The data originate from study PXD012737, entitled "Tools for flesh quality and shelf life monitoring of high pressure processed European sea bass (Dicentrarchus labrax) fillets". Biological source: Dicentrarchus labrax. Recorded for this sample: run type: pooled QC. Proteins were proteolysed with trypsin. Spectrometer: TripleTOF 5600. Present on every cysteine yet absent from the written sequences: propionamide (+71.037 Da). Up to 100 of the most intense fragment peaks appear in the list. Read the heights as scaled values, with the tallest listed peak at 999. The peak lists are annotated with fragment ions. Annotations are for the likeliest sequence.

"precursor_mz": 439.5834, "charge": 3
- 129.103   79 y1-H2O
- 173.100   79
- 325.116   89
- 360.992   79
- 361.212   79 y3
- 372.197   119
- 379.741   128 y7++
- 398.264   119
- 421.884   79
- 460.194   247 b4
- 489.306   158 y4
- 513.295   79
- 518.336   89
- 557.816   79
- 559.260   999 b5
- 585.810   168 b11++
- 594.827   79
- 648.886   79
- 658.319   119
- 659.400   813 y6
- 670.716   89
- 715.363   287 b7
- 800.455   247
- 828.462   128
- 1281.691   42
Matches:
  DRGMVVGIKVDK - 0.99
Modified residues: none
Calculated monoisotopic mass: 1315.7282 Da
Precursor mass error: +0.1 ppm
Share of listed intensity explained: 65%
Bonds covered: 7 of 11
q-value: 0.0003
Precursor neutral mass: 1315.728 Da
Residues the ladder does not order: D1-M4, V10-D11